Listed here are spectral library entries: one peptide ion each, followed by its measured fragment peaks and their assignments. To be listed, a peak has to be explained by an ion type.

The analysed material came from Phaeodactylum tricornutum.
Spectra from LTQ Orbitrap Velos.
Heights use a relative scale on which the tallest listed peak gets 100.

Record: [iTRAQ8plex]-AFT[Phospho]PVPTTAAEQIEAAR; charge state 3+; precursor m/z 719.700
[
* '171.113': 22 int. PT-CO
* '175.119': 18 y1
* '181.097': 14 int. PT-H2O
* '199.108': 16 int. PT
* '282.145': 20 int. PTT-H2O
* '300.157': 9 int. PTT
* '317.194': 14 y3
* '376.246': 20 b1
* '446.236': 19 y4
* '523.316': 18 b2
* '559.320': 27 y5
* '606.353': 100 b3-H3PO4
* '629.326': 17 y12^2
* '687.378': 26 y6
* '703.405': 15 b4-H3PO4
* '802.475': 40 b5-H3PO4
* '816.423': 44 y7
* '872.459': 17 a5
* '887.459': 58 y8
* '900.452': 68 b5
* '958.496': 31 y9
* '1059.542': 50 y10
* '1160.592': 28 y11
* '1239.630': 13 y12-H2O
* '1257.646': 85 y12
]
Confidence: 0.99

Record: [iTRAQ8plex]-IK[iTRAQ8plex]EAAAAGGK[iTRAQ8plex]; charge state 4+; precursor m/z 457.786
[
* '102.054': 7 immonium E
* '226.158': 7 y1^2
* '254.670': 12 y2^2
* '305.209': 21 tag ion
* '418.293': 9 b1
* '425.797': 42 b2^2
* '451.312': 40 y1
* '490.320': 47 b3^2
* '508.336': 18 y2
* '525.836': 72 b4^2
* '561.356': 100 b5^2
* '565.356': 58 y3
* '596.873': 56 b6^2
* '632.391': 9 b7^2
* '636.390': 15 y4
]
Confidence: 0.99

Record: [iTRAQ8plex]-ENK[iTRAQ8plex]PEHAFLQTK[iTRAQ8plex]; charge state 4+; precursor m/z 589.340
[
* '110.071': 16 immonium H
* '331.709': 10 y3-H2O^2
* '448.587': 71 b6^3
* '451.315': 29 y1
* '472.266': 100 b7^3
* '490.798': 22 b3^2
* '521.288': 75 b8^3
* '552.363': 45 y2
* '558.983': 31 b9^3
* '584.839': 15 prec-H2O^4
* '585.088': 36 prec-NH3^4
* '585.338': 18 prec-NH3^4+i
* '601.669': 27 b10^3
* '603.847': 45 b5^2
* '662.413': 6 y3-H2O
* '663.395': 18 y3-NH3
* '672.376': 21 b6^2
* '680.421': 31 y3
* '707.895': 17 b7^2
* '781.430': 17 b8^2
* '793.505': 21 y4
* '837.972': 11 b9^2
* '940.574': 14 y5
]
Confidence: 0.99

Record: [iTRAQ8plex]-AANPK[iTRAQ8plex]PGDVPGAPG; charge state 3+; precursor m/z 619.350
[
* '155.082': 4 y2-H2O
* '173.092': 100 y2
* '226.119': 9 y3-H2O
* '270.108': 3 int. PGD
* '369.177': 4 int. PGDV
* '376.245': 4 b1
* '398.203': 17 y5
* '447.282': 4 b2
* '545.840': 51 b5^2
* '561.325': 10 b3
* '594.287': 5 y7-H2O
* '680.390': 49 b8^2
* '729.925': 52 b9^2
* '766.372': 6 y9
* '806.962': 25 b11^2
* '842.481': 74 b12^2
* '1090.675': 3 b5
]
Confidence: 0.99